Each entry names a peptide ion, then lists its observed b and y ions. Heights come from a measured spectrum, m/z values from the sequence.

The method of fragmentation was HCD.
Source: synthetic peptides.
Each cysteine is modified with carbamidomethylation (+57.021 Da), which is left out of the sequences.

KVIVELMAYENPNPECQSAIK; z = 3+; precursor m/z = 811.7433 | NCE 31
147.113 112 y1
228.171 21 b2
260.197 56 y2
331.234 33 y3
341.255 56 b3
407.249 21 b7++
418.266 81 y4
440.323 77 b4
442.767 30 b8++
466.729 367 y8++
523.750 40 y9++
546.325 38 y5
569.366 82 b5
572.277 283 y10++
629.298 26 y11++
682.450 146 b6
694.368 19 b12++
706.355 159 y6
751.390 10 b13++
775.351 10 y13++
813.490 188 b7
835.398 79 y7
884.527 401 b8
932.451 999 y8
997.453 27 y17++
1046.494 105 y9
1047.591 157 b9
1143.546 268 y10
1176.633 130 b10
1257.589 52 y11
1290.676 152 b11
1386.632 20 y12
1501.772 19 b13

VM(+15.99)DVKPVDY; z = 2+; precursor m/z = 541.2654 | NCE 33
182.081 843 y1
247.111 419 b2
295.154 27 b5++
297.108 549 y2
343.681 45 b6++
362.138 722 b3
393.215 22 b7++
396.177 27 y3
418.213 11 y7++
450.728 118 b8++
461.206 212 b4
491.731 173 y8++
493.229 999 y4
589.301 55 b5
621.324 383 y5
686.354 152 b6
720.393 178 y6
785.423 107 b7
835.420 435 y7
900.450 112 b8
982.455 181 y8

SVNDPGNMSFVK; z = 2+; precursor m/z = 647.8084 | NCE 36
147.113 144 y1
187.108 369 b2
246.181 83 y2
301.151 64 b3
393.250 78 y3
416.178 53 b4
440.223 182 y8++
480.282 142 y4
611.322 79 y5
725.365 76 y6
782.387 210 y7
879.439 999 y8
994.466 60 y9
1108.509 95 y10

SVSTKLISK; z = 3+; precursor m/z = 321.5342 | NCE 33
147.113 603 y1
187.108 214 b2
234.145 999 y2
294.708 64 y5++
345.231 65 y6++
347.229 362 y3
388.747 114 y7++
460.313 406 y4
588.408 280 y5
689.456 93 y6
776.488 37 y7

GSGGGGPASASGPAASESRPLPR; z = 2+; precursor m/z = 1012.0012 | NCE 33
175.119 224 y1
272.172 367 y2
316.125 35 b5
470.199 26 b7
482.309 999 y4
541.237 84 b8
590.825 116 y11++
619.336 156 y12++
628.269 117 b9
638.410 33 y5
662.852 119 y13++
698.371 159 y14++
699.306 101 b10
725.442 627 y6
741.887 228 y15++
786.338 81 b11
825.932 409 y17++
854.442 265 y18++
882.953 183 y19++
911.464 150 y20++
939.974 240 y21++
941.516 118 y8
983.490 123 y22++
1180.643 113 y11
1237.665 160 y12
1298.561 108 b17
1324.697 134 y13
1395.734 97 y14
1482.766 49 y15
1541.694 208 b19
1751.831 41 b21

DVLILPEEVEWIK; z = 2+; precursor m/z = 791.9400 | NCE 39
147.113 60 y1
215.103 999 b2
260.197 55 y2
328.187 939 b3
441.271 100 b4
446.276 117 y3
515.266 53 y8++
554.355 3 b5
571.808 1 y9++
575.319 67 y4
674.387 30 y5
803.430 25 y6
932.472 17 y7
1029.525 135 y8
1142.609 46 y9
1255.693 10 y10
1368.777 3 y11

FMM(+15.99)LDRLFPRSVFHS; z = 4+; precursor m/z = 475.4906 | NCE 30
106.050 74 y1
243.109 89 y2
279.116 57 b2
390.177 14 y3
415.219 17 y7++
415.900 69 y10+++
426.152 24 b3
454.242 34 y11+++
491.937 111 y12+++
503.928 26 b12+++
540.949 827 y13+++
545.296 18 y9++
552.951 23 b13+++
584.629 999 y14+++
623.346 56 y10++
680.860 18 y11++
737.402 21 y12++
755.389 520 b12++
810.919 22 y13++
829.432 42 y7

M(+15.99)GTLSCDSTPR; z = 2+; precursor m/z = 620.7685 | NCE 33
175.119 66 y1
205.064 549 b2
272.172 206 y2
306.112 229 b3
368.158 15 y6++
373.219 65 y3
419.196 15 b4
460.251 302 y4
468.216 35 y8++
506.228 20 b5
575.278 195 y5
735.309 406 y6
822.341 999 y7
935.425 551 y8
1036.473 165 y9
1093.494 120 y10

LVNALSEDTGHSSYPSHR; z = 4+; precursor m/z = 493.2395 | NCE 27
175.119 33 y1
213.160 180 b2
248.635 68 y4++
312.178 8 y2
327.203 54 b3
330.167 7 y5++
376.844 7 y10+++
398.240 51 b4
399.210 34 y3
485.728 24 y8++
487.211 37 y13+++
496.263 195 y4
511.324 9 b5
514.239 28 y9++
524.906 25 y14+++
564.763 107 y10++
586.599 11 y16+++
622.276 186 y11++
659.326 33 y5
686.797 169 y12++
730.313 999 y13++
746.358 47 y6
786.856 437 y14++
822.374 98 y15++
833.390 89 y7
879.396 34 y16++
970.449 9 y8
1027.470 10 y9

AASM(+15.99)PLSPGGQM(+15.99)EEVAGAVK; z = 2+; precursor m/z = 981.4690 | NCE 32
143.081 107 b2
147.113 110 y1
230.114 290 b3
246.181 126 y2
317.218 56 y3
374.240 191 y4
377.149 302 b4
445.277 208 y5
474.202 45 b5
544.345 126 y6
587.286 109 b6
644.814 481 y13++
673.388 93 y7
688.330 237 y14++
793.398 235 y16++
802.430 67 y8
949.466 179 y9
1077.525 53 y10
1134.546 74 y11
1191.567 120 y12
1288.620 999 y13
1375.652 354 y14
1585.789 244 y16

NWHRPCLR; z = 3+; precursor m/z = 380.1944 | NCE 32
175.119 424 y1
288.203 52 y2
346.175 50 b5++
351.197 146 y5++
419.727 999 y6++
448.234 47 y3
512.767 160 y7++
545.286 423 y4